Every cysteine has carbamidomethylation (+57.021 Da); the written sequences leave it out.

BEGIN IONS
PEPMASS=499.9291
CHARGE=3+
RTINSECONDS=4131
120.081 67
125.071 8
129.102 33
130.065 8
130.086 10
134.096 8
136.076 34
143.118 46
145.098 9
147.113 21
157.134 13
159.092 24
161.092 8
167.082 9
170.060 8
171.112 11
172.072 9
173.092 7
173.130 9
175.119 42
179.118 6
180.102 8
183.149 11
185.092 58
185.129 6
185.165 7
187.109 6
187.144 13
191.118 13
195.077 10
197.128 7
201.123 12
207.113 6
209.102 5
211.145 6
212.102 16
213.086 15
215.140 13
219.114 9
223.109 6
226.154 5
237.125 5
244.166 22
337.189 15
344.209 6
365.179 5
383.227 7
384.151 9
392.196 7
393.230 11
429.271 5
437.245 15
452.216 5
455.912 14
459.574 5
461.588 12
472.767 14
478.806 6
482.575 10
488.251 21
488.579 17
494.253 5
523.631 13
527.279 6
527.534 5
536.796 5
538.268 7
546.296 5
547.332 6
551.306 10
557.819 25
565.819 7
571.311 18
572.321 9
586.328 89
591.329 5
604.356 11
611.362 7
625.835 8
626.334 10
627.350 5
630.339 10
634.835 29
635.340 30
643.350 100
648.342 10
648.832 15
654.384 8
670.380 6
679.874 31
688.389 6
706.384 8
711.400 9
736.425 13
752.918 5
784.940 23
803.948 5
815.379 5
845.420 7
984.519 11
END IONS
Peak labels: W immonium at 159.09 | y1 at 175.12 | a2 at 185.09 | b2-H2O at 195.08 | b2 at 213.09 | y5^2 at 344.21 | b4 at 384.15 | y6^2 at 437.25 | y12^3 at 461.59 | y7^2 at 472.77 | parent-NH3^3 at 494.25 | y9^2 at 557.82 | y4-NH3 at 571.31 | y10^2 at 586.33 | y11-NH3^2 at 634.84 | y11-NH3^2+i at 635.34 | y11^2 at 643.35 | y5-NH3 at 670.38 | y8-NH3 at 984.52
Top hit: DPNGIGAWVAWRR (confidence 0.99)
PTMs: none
Calculated mass: 1496.7637 Da
Error: +1.2 ppm
Bond coverage: 8 of 12
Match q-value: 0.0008
Precursor neutral mass: 1496.765 Da
Stretches of unproven order: I5-G6, V9-R12

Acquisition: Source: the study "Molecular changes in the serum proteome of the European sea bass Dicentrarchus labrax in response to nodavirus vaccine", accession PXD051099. The specimen is from Dicentrarchus labrax. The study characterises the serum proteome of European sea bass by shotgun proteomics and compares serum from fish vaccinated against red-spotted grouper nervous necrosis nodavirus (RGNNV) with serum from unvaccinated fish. Experimental condition: material: blood serum. Proteins were cut into peptides with trypsin. MS instrument: Orbitrap Exploris 480.